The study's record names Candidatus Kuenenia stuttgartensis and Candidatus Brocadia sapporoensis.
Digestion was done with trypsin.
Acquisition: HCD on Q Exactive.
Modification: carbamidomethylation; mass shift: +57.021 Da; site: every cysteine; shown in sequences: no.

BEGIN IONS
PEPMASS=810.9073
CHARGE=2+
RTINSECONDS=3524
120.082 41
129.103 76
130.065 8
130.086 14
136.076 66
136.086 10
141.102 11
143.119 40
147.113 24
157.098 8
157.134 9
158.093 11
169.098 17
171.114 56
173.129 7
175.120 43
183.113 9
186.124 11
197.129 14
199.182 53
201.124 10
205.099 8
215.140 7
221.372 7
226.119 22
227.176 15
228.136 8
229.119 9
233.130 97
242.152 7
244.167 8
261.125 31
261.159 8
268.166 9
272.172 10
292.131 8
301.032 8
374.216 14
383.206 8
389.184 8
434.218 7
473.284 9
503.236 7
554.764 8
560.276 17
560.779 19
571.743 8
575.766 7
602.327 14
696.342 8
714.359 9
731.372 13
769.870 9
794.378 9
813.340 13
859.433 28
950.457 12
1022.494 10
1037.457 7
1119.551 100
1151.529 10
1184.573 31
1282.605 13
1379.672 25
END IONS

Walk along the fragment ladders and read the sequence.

The precursor is at m/z 810.9073, its charge is 2+, and its neutral mass is 1619.800 Da.

The y-ion series, read from the C-terminus, with a start of 19.018 (water plus a proton):
y1 175.120: +156.102 = R
y3 374.216: +199.096 = a gap that fits A + Q (order open)
y4 473.284: +99.068 = V
y5 602.327: +129.043 = E
y6 731.372: +129.045 = E
y7 859.433: +128.061 = Q
y8 1022.494: +163.061 = Y
y9 1119.551: +97.057 = P
y10 1282.605: +163.054 = Y
y11 1379.672: +97.067 = P
Subtract the last y ion from the whole peptide (MH+): 241.14 = a gap that fits L/I + Q (order open)

With a proton (1.007) as the starting point, the b ladder from the N-terminus reads:
b2 171.114: +170.107 = a gap that fits A + V, or G + L/I (order open)
b3 242.152: +71.038 = A

Sequence with mass gaps: {170.107}APYPYQEEV{199.096}R.

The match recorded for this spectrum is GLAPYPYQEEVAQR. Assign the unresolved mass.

GL weighs 170.106, for the gap of 170.107.
AQ weighs 199.096, for the gap of 199.096.
Calculated mass 1619.794 Da; observed 1619.800 Da.

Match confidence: secure, 99%
Interpreted peaks: 136.076 Imm-Y, 143.119 a2, 158.093 y1-NH3, 171.114 b2, 175.120 y1, 242.152 b3, 374.216 y3, 389.184 internal PYQ, 473.284 y4, 503.236 y8-NH3(2+), 560.276 y9(2+), 560.779 y9(2+) 13C, 602.327 y5, 731.372 y6, 859.433 y7, 1022.494 y8, 1119.551 y9, 1282.605 y10, 1379.672 y11